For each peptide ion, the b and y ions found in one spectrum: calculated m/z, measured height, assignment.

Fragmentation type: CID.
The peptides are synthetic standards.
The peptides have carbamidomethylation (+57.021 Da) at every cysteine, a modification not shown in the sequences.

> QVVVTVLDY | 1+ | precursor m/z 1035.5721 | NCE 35
297.108 (1)[y2] 327.203 (8)[b3]
410.192 (24)[y3] 426.271 (14)[b4]
509.261 (48)[y4] 527.319 (24)[b5]
610.308 (15)[y5] 626.387 (52)[b6]
709.377 (15)[y6] 739.471 (50)[b7]
808.445 (11)[y7] 854.498 (100)[b8]
907.513 (1)[y8]

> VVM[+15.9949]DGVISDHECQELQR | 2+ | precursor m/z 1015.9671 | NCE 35
303.178 (2)[y2] 346.180 (1)[b3]
416.262 (2)[y3] 461.206 (1)[b4]
518.228 (2)[b5] 535.253 (1)[b10^2]
545.304 (2)[y4] 550.251 (1)[y8^2]
607.765 (1)[y9^2] 617.296 (4)[b6]
651.281 (1)[y10^2] 673.363 (2)[y5]
707.823 (3)[y11^2] 730.380 (3)[b7]
757.357 (2)[y12^2] 785.868 (24)[y13^2]
808.340 (1)[b14^2] 817.412 (1)[b8]
833.393 (6)[y6] 843.381 (5)[y14^2]
864.882 (1)[b15^2] 916.899 (5)[y15^2]
928.911 (1)[b16^2] 932.439 (1)[b9]
962.436 (100)[y7] 966.433 (4)[y16^2]
1069.498 (2)[b10] 1099.495 (14)[y8]
1198.541 (4)[b11] 1214.522 (8)[y9]
1301.554 (24)[y10] 1358.572 (1)[b12]
1414.638 (15)[y11] 1486.630 (2)[b13]
1513.706 (1)[y12] 1570.728 (2)[y13]
1615.673 (2)[b14] 1685.755 (1)[y14]
1728.757 (1)[b15] 1832.790 (1)[y15]
1856.815 (2)[b16]

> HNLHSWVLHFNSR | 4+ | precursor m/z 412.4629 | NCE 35
168.089 (1)[b4^3] 175.119 (10)[y1]
183.100 (2)[b3^2] 188.601 (1)[y3^2]
197.100 (1)[b5^3] 220.779 (1)[y5^3]
251.630 (37)[b4^2] 252.109 (16)[b2]
259.126 (1)[b6^3] 262.135 (49)[y4^2]
262.151 (49)[y2] 291.496 (1)[y7^3]
292.149 (1)[b7^3] 295.146 (19)[b5^2]
329.843 (1)[b8^3] 330.664 (32)[y5^2]
353.523 (2)[y8^3] 365.193 (25)[b3]
375.530 (52)[b9^3] 376.194 (70)[y3]
382.533 (21)[y9^3] 387.206 (19)[y6^2]
388.185 (9)[b6^2] 424.553 (4)[b10^3]
436.741 (48)[y7^2] 437.720 (27)[b7^2]
465.914 (9)[y11^3] 494.262 (29)[b8^2]
502.252 (19)[b4] 503.928 (26)[y12^3]
523.262 (100)[y4] 529.780 (39)[y8^2]
562.791 (26)[b9^2] 573.296 (52)[y9^2]
589.284 (5)[b5] 636.325 (1)[b10^2]
641.826 (4)[y10^2] 660.321 (15)[y5]
693.347 (1)[b11^2] 698.368 (1)[y11^2]
773.405 (7)[y6] 775.363 (1)[b6]
872.474 (3)[y7] 874.432 (3)[b7]
987.516 (5)[b8] 1058.553 (1)[y8]

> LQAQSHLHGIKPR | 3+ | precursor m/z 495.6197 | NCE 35
175.119 (1)[y1] 242.150 (9)[b2]
257.179 (1)[y4^2] 272.172 (1)[y2]
285.690 (1)[y5^2] 313.187 (3)[b3]
333.172 (1)[b6^2] 354.219 (2)[y6^2]
389.714 (1)[b7^2] 400.267 (2)[y3]
410.761 (2)[y7^2] 441.246 (3)[b4]
458.243 (10)[b8^2] 479.291 (7)[y8^2]
486.754 (28)[b9^2] 513.351 (1)[y4]
522.807 (7)[y9^2] 528.278 (2)[b5]
543.296 (2)[b10^2] 570.372 (3)[y5]
586.836 (11)[y10^2] 607.344 (1)[b11^2]
622.355 (100)[y11^2] 665.337 (1)[b6]
686.384 (8)[y12^2] 707.431 (1)[y6]
778.421 (2)[b7] 820.515 (2)[y7]
915.480 (1)[b8] 972.501 (1)[b9]
1044.606 (1)[y9] 1085.585 (1)[b10]
1213.680 (1)[b11]

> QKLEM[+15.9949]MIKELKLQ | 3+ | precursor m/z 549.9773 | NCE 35
147.076 (1)[y1] 185.626 (1)[b3^2]
250.147 (1)[b4^2] 251.173 (1)[y4^2]
257.161 (1)[b2] 260.160 (8)[y2]
315.695 (1)[y5^2] 323.665 (1)[b5^2]
370.245 (1)[b3] 379.742 (21)[y6^2]
388.255 (4)[y3] 389.185 (1)[b6^2]
436.284 (6)[y7^2] 445.727 (1)[b7^2]
499.287 (2)[b4] 501.340 (20)[y4]
509.775 (1)[b8^2] 574.296 (1)[b9^2]
575.322 (32)[y9^2] 630.382 (28)[y5]
639.843 (30)[y10^2] 646.323 (1)[b5]
694.886 (2)[b11^2] 696.385 (100)[y11^2]
751.428 (7)[b12^2] 758.477 (18)[y6]
760.433 (9)[y12^2] 777.363 (1)[b6]
871.561 (1)[y7] 890.447 (1)[b7]
1002.602 (1)[y8] 1018.542 (1)[b8]
1149.637 (1)[y9] 1260.669 (1)[b10]

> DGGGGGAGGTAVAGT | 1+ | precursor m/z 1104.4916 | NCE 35
418.230 (1)[y5] 472.179 (2)[b7]
519.277 (2)[y6] 529.200 (2)[b8]
576.299 (5)[y7] 586.222 (2)[b9]
633.320 (16)[y8] 687.269 (11)[b10]
704.357 (10)[y9] 758.306 (20)[b11]
761.379 (7)[y10] 818.400 (4)[y11]
857.375 (100)[b12] 875.422 (9)[y12]
928.412 (99)[b13] 932.443 (13)[y13]
985.433 (50)[b14] 989.465 (11)[y14]

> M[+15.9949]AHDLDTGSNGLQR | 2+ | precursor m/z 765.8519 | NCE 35
219.080 (1)[b2] 303.178 (1)[y2]
356.139 (5)[b3] 366.193 (1)[y7^2]
416.262 (1)[y3] 416.717 (1)[y8^2]
429.177 (1)[b8^2] 471.166 (10)[b4]
473.283 (5)[y4] 474.231 (1)[y9^2]
558.225 (1)[b11^2] 584.250 (8)[b5]
587.326 (5)[y5] 588.286 (3)[y11^2]
614.767 (1)[b12^2] 656.816 (100)[y12^2]
674.358 (6)[y6] 699.277 (18)[b6]
731.379 (15)[y7] 800.324 (2)[b7]
832.427 (32)[y8] 857.346 (3)[b8]
944.378 (2)[b9] 947.454 (25)[y9]
1058.421 (3)[b10] 1060.538 (21)[y10]
1115.442 (1)[b11] 1175.565 (19)[y11]
1228.526 (2)[b12] 1312.624 (4)[y12]
1356.585 (3)[b13] 1383.661 (1)[y13]